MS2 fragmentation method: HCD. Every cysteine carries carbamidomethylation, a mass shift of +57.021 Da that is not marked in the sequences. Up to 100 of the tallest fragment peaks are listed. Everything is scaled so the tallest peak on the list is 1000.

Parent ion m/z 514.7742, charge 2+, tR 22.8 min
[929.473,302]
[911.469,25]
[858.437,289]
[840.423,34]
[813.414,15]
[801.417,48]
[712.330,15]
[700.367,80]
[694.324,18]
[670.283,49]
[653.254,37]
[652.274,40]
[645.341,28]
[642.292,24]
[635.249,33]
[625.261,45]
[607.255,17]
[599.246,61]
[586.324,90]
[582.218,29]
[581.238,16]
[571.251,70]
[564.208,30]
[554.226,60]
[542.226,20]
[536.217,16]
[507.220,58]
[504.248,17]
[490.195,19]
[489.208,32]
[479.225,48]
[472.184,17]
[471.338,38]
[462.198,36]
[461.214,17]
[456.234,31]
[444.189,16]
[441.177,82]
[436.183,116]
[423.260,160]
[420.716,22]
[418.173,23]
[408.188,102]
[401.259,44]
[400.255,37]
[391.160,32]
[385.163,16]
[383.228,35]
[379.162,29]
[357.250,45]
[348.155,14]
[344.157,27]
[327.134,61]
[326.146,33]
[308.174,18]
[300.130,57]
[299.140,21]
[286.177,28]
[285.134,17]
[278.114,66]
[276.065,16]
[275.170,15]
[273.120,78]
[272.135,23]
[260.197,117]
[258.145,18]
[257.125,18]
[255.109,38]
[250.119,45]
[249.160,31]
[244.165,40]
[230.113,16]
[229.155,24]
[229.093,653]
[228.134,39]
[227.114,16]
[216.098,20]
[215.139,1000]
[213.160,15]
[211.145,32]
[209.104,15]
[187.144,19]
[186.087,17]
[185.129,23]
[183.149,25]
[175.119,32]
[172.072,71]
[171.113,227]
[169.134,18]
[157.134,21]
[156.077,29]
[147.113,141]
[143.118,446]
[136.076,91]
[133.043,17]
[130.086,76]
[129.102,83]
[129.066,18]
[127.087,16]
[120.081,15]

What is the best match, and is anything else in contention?
VAGTNYYIK (very strong)

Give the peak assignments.
y1 147.113
y2 260.197
y3 423.260
y4 586.324
y5 700.367
y6 801.417
y7 858.437
y8 929.473
b2 171.113
b3 228.134
y1-H2O 129.102
y1-NH3 130.086
y7-H2O 840.423
y7-H2O^2 420.716
y8-H2O 911.469
y8-H2O^2 456.234
a2 143.118
internal AGT 230.113
internal GTN-H2O 255.109
internal GTN 273.120
internal AGTN 344.157
internal TNY 379.162
internal GTNY 436.183
internal NYY 441.177
internal TNYY 542.226
imm. Y 136.076

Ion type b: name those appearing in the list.
b2 and b3.

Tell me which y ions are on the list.
y1, y2, y3, y4, y5, y6, y7 and y8.

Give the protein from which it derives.
Cystatin-A (CSTA, P01040), residues 48 to 56.